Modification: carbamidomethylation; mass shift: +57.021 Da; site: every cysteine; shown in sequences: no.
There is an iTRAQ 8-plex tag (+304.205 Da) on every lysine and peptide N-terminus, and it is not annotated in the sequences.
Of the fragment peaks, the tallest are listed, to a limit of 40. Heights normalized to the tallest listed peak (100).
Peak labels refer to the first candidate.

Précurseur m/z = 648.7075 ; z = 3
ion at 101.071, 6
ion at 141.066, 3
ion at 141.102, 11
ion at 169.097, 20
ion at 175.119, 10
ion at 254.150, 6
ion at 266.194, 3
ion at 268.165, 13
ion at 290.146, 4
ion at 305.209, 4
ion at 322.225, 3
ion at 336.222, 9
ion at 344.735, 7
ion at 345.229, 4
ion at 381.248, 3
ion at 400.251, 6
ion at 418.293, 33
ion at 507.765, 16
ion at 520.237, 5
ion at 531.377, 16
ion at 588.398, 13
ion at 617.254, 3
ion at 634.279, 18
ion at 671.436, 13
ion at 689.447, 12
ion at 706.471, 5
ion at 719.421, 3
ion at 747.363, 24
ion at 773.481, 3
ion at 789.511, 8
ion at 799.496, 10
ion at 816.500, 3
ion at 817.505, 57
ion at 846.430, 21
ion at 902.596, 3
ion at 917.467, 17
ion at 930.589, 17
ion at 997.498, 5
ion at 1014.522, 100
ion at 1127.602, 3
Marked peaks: 101.071 = imm. Q; 141.102 = internal-PA-CO; 169.097 = internal-PA; 175.119 = y1; 268.165 = internal-PAV; 290.146 = y2; 381.248 = internal-IPAV; 418.293 = b1; 507.765 = y9++; 520.237 = y4; 531.377 = b2; 588.398 = b3; 617.254 = y5-NH3; 634.279 = y5; 671.436 = b4-H2O; 689.447 = b4; 747.363 = y6; 789.511 = a5; 799.496 = b5-H2O; 817.505 = b5; 846.430 = y7; 902.596 = a6; 917.467 = y8; 930.589 = b6; 997.498 = y9-NH3; 1014.522 = y9; 1127.602 = y10
Matches:
1) ILGTQIPAVINTEDR	confident, 99%
Modified residues: only the fixed ones
Molecular formula: C78[13C]7H146N23[15N]O27
Calculated monoisotopic mass: 1943.0994 Da
Error: +0.6 ppm
Explained intensity: 89%
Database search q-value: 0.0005
Protein: Carbamoyl phosphate synthase arginine-specific large chain (PHATRDRAFT_24195, B7GEG8)
Location: 487-501
Taxon: Phaeodactylum tricornutum
Precursor neutral mass: 1943.101 Da
Order not shown by the fragments: T12-E13

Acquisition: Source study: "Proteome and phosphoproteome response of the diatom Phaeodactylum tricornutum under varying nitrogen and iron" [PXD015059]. Species sampled: Phaeodactylum tricornutum. Proteins were digested with trypsin. The mass spectrometer was LTQ Orbitrap Velos.